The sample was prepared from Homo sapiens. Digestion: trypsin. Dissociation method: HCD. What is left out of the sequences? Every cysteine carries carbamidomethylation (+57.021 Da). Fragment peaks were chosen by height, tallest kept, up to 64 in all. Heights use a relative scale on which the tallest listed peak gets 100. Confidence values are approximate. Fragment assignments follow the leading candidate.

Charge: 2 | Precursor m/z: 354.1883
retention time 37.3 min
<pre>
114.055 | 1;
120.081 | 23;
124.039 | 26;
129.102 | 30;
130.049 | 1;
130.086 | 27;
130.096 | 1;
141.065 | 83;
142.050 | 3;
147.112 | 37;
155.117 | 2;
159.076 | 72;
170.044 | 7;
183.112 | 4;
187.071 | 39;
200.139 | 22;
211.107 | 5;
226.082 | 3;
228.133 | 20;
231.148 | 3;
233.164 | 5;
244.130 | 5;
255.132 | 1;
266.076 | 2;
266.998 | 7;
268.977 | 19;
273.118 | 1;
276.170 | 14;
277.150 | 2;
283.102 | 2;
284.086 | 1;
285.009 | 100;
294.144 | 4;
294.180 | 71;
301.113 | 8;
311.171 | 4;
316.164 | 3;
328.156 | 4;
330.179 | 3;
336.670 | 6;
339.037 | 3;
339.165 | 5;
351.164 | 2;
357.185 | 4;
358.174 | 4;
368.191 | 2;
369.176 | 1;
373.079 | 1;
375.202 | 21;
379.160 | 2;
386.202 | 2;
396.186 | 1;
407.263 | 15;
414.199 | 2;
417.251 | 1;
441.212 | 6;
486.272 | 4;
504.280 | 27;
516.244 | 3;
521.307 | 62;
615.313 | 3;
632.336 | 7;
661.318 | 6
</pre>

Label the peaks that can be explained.
y1 147.112, y2 294.180, y3 407.263, y4 521.307, b2 187.071, b3 301.113, b4 414.199, y1-H2O 129.102, y1-NH3 130.086, y2-H2O 276.170, y2-NH3 277.150, y4-NH3 504.280, y5-H2O 632.336, b3-H2O 283.102, b3-NH3 284.086, b4-H2O 396.186, a2 159.076, a3 273.118, a4 386.202, internal-NL-CO 200.139, internal-NL 228.133, internal-NLF 375.202, immonium F 120.081

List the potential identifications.
GENLFK (probable, 90%)

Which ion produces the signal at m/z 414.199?
m/z 414.199 is due to b4, that is, the first 4 residues (GENL), charge 1+.